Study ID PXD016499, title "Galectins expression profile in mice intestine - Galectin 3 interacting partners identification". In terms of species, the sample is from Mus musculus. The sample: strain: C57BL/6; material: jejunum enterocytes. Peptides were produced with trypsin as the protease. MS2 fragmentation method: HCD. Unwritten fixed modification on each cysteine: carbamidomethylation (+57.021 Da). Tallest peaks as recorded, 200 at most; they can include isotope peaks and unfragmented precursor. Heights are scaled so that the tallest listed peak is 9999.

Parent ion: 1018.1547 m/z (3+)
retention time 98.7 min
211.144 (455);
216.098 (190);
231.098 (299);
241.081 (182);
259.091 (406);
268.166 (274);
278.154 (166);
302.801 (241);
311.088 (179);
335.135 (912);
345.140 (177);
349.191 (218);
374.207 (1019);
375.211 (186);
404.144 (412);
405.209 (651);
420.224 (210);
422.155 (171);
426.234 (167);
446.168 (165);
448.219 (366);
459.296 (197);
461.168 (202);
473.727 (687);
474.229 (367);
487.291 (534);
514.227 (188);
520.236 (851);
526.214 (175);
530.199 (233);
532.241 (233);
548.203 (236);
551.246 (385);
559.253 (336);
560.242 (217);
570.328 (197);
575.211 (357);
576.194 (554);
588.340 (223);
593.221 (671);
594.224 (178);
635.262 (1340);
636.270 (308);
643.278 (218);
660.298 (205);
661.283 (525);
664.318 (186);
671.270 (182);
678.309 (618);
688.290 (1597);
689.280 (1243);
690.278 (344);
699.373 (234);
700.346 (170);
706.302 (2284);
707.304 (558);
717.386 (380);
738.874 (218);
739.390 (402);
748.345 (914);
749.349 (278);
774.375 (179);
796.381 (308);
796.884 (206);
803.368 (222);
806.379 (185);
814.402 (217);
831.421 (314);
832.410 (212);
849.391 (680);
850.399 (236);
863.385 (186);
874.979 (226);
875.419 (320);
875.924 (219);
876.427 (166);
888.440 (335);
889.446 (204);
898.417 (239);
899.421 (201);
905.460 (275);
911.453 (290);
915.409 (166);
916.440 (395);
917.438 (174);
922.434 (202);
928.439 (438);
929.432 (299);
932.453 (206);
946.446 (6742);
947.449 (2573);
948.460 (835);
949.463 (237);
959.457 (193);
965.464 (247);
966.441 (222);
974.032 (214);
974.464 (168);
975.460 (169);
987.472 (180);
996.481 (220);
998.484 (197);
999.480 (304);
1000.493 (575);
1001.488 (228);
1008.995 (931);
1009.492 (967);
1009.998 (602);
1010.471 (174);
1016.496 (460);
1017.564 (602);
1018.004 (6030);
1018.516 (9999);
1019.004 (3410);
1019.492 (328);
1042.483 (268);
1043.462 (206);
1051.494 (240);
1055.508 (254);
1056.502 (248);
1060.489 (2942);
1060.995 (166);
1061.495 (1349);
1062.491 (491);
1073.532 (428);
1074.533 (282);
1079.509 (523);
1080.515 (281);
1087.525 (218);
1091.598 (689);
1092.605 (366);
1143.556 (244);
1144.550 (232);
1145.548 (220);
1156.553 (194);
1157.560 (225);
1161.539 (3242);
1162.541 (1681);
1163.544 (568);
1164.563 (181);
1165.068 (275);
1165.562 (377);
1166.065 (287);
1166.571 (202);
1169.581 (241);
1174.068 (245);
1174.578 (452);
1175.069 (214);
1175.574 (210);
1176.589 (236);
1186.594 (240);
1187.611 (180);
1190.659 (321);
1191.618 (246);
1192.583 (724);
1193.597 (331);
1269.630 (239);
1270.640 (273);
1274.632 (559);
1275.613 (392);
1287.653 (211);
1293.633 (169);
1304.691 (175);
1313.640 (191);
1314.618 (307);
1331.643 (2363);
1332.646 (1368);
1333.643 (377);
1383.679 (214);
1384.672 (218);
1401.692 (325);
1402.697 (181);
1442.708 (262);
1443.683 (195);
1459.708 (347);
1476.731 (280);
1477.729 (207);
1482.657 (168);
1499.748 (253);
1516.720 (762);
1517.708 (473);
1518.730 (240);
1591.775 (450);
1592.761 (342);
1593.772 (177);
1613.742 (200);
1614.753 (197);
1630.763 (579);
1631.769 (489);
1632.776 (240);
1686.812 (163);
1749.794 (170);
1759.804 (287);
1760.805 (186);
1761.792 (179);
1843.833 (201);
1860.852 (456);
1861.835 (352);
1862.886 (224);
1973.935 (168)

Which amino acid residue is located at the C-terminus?
Arginine [R].

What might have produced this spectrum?
EEYGNIPIYITENGQGLTNPTLDDTER (prob. 99%)

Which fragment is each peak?
  405.209 y3
  520.236 y4
  635.262 y5
  748.345 y6
  849.391 y7
  946.446 y8
  473.727 y8++
  1060.489 y9
  1161.539 y10
  1274.632 y11
  1331.643 y12
  1459.708 y13
  1516.720 y14
  1630.763 y15
  1759.804 y16
  1860.852 y17
  1973.935 y18
  987.472 y18++
  1174.068 y21++
  259.091 b2
  422.155 b3
  593.221 b5
  706.302 b6
  916.440 b8
  1079.509 b9
  1192.583 b10
  1293.633 b11
  928.439 y8-H2O
  1042.483 y9-H2O
  1043.462 y9-NH3
  1313.640 y12-H2O
  1314.618 y12-NH3
  1613.742 y15-NH3
  1843.833 y17-NH3
  241.081 b2-H2O
  404.144 b3-H2O
  461.168 b4-H2O
  575.211 b5-H2O
  576.194 b5-NH3
  688.290 b6-H2O
  689.280 b6-NH3
  1174.578 b10-H2O
  1275.613 b11-H2O
  231.098 a2
  678.309 a6
  888.440 a8
  211.144 internal IP
  216.098 internal TN
  335.135 internal YGN
  345.140 internal TEN
  374.207 internal PIY
  426.234 internal LTNP
  448.219 internal YGNI
  487.291 internal IPIY
  588.340 internal PIYIT
  375.211 internal PIY isotope
  474.229 y8++ isotope
  594.224 b5 isotope
  636.270 y5 isotope
  690.278 b6-NH3 isotope
  707.304 b6 isotope
  749.349 y6 isotope
  850.399 y7 isotope
  889.446 a8 isotope
  917.438 b8 isotope
  947.449 y8 isotope
  948.460 y8 2nd isotope
  949.463 y8 3rd isotope
  1061.495 y9 isotope
  1062.491 y9 2nd isotope
  1080.515 b9 isotope
  1162.541 y10 isotope
  1163.544 y10 2nd isotope
  1175.574 b10-H2O isotope
  1193.597 b10 isotope
  1332.646 y12 isotope
  1333.643 y12 2nd isotope
  1614.753 y15-NH3 isotope
  1631.769 y15 isotope
  1632.776 y15 2nd isotope
  1760.805 y16 isotope

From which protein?
Lactase/phlorizin hydrolase (Lct, F8VPT3), residues 1266 to 1292.

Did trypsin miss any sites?
Missed cleavages: none.

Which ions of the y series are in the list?
y3, y4, y5, y6, y7, y8, y9, y10, y11, y12, y13, y14, y15, y16, y17, y18 and y21.

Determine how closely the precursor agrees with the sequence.
Compared with the calculated m/z (1018.1509), the error amounts to +3.7 ppm.